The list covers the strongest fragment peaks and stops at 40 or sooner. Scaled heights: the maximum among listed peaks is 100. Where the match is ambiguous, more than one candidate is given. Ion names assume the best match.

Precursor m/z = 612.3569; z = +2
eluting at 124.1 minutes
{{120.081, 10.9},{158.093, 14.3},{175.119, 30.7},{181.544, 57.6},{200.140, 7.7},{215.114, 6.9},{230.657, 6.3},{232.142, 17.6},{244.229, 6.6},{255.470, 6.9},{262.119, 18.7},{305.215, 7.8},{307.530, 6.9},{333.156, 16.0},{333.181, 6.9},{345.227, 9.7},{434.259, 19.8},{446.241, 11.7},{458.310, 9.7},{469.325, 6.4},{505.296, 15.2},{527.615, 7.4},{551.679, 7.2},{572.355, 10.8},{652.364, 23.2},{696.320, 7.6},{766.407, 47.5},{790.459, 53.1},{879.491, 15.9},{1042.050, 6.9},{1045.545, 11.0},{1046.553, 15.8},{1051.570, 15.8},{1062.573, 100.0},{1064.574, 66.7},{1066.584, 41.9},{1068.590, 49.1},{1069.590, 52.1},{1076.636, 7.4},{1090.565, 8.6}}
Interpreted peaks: y1 +R at 175.119, y2 +G at 232.142, y3 +I at 345.227, y4 +I at 458.310, y5 +N at 572.355, y7 +AF at 790.459, b1 +(tmtpro)-E at 434.259, b2 +A at 505.296, b3 +F at 652.364, b4 +N at 766.407, b5 +I at 879.491, y1-NH3 at 158.093, y2-NH3 at 215.114, int(AFN) at 333.156, int(AFNI) at 446.241, imm. F at 120.081, tag ion at 305.215
Best match: (tmtpro)-EAFNIIGR
Confidence: 99%
Mods: a TMTpro tag on the N-terminus
Theoretical neutral mass: 1222.6995 Da
Error: -0.2 ppm
Backbone bonds with an ion: 7 of 7
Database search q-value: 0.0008
From protein: GPI-anchor transamidase component PIGS (Pigs, Q6PD26)
Residues: 177-184
Taxon: Mus musculus

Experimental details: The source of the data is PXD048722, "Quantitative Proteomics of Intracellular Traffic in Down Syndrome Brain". Sample species: Mus musculus. Conditions of this sample: strain: Ts65Dn x B6C3F1 offspring; material: cerebral cortex synaptic fraction; extract: Triton-insoluble synaptic fraction. Protein cleavage by trypsin. Instrument used: Orbitrap Fusion.